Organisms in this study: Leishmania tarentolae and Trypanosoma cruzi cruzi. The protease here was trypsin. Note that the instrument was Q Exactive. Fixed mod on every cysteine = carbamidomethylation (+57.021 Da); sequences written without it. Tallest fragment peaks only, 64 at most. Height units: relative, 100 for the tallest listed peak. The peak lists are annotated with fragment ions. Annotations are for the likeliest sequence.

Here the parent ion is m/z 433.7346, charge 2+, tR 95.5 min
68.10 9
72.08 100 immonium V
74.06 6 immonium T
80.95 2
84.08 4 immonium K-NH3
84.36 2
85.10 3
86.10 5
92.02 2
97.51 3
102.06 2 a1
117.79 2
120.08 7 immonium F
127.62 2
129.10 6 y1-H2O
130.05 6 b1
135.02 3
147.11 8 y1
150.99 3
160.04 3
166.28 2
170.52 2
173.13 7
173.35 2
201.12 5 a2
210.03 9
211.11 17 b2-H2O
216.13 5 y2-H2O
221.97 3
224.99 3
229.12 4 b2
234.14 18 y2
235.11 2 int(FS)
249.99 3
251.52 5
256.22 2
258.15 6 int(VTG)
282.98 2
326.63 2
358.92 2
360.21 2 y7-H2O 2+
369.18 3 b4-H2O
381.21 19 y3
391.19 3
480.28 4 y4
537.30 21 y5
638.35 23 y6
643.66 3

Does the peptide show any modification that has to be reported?
Yes: acetylation on the N-terminus.

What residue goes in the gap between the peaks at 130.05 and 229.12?
The gap equals 99.07 and corresponds to valine (V), which has a residue mass of 99.07.

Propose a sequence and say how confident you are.
(+42.01)-SVTGVFSK
How sure: 99%
Alternatives: none in contention

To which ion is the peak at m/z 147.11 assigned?
Ion: y1. m/z: 147.11. Corresponds to the last residue (K), charge 1+.

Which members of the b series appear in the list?
b1 and b2.

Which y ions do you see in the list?
y1, y2, y3, y4, y5 and y6.